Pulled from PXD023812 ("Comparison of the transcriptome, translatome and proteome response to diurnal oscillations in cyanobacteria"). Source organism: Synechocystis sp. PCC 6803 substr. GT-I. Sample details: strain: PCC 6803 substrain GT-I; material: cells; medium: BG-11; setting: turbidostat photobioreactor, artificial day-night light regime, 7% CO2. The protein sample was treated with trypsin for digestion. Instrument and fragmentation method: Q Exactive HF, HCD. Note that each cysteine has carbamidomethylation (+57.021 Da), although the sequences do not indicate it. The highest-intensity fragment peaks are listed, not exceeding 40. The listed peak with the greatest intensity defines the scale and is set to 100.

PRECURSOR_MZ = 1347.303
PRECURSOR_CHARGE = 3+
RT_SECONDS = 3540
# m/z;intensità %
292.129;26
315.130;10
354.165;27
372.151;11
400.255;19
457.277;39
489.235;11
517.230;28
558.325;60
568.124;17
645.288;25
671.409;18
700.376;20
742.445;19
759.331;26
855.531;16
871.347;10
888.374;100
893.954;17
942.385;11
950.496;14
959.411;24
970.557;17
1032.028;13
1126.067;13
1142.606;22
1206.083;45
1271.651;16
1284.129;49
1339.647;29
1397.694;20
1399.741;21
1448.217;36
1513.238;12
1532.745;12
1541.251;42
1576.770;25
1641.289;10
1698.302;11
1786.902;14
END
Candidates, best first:
* (-17.03)-QLEYQNEAGETVQGVCSTYLCNIKEGDDIAITGPVGK (prob. 99%)
Molecular formula: C172H271N45O63S2 | Calculated mass: 4038.8827 Da | Explained intensity: 97% | Bond coverage: 24 of 36 | Protein's organism: Synechocystis sp. | Precursor neutral mass: 4038.887 Da
Assignments: {"y4": 400.255, "y5": 457.277, "y6": 558.325, "y7": 671.409, "y8": 742.445, "y9": 855.531, "y10": 970.557, "y12": 1142.606, "y13": 1271.651, "y14": 1399.741, "y14²⁺": 700.376, "y17": 1786.902, "y17²⁺": 893.954, "y18²⁺": 950.496, "y19²⁺": 1032.028, "y21²⁺": 1126.067, "y22²⁺": 1206.083, "y24²⁺": 1284.129, "y26²⁺": 1397.694, "y27²⁺": 1448.217, "y29²⁺": 1541.251, "y30²⁺": 1576.770, "y31²⁺": 1641.289, "y32²⁺": 1698.302, "b3": 354.165, "b4": 517.230, "b5": 645.288, "b6": 759.331, "b7": 888.374, "b8": 959.411, "y25-NH3²⁺": 1339.647, "y29-NH3²⁺": 1532.745, "b7-NH3": 871.347, "b8-NH3": 942.385, "a4": 489.235, "internal YQ": 292.129, "internal NEA": 315.130, "internal QNE": 372.151}